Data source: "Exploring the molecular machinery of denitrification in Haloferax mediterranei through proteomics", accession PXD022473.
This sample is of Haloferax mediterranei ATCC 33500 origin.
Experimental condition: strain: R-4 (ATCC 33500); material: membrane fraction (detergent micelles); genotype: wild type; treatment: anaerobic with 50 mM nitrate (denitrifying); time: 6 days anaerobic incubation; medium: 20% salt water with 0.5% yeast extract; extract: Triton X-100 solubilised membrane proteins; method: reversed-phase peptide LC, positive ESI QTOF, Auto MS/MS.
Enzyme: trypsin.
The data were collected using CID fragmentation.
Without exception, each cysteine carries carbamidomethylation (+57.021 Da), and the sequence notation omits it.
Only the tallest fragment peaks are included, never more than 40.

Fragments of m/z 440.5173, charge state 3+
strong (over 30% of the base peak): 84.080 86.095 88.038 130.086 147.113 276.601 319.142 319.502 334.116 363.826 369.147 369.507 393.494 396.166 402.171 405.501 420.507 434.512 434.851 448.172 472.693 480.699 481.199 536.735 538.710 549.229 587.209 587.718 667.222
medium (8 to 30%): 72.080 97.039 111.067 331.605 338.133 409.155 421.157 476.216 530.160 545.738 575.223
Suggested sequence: not identified
Neutral mass: 1318.530 Da